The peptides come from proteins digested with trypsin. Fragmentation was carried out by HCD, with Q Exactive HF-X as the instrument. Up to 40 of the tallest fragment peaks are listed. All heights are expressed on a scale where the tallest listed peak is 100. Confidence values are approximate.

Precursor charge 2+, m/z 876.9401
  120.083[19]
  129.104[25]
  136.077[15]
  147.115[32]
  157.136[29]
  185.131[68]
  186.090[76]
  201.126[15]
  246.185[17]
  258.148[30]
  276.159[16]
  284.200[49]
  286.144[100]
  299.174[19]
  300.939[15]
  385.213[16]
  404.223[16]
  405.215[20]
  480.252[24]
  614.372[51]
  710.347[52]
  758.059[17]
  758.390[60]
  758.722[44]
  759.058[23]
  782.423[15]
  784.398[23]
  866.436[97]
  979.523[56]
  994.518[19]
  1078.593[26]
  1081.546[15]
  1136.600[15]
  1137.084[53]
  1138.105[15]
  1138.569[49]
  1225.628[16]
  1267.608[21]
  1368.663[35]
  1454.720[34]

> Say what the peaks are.
147.12,y1 +K
246.19,y2 +V
994.52,y8
1081.55,y9 +S
1138.57,y10 +G
1267.61,y11 +E
1368.66,y12 +T
286.14,b3 +DGI
385.21,b4 +V
129.10,y1-H2O
258.15,a3

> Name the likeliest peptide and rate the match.
DGIVTEGSSTNM[Oxidation]WIVK, secure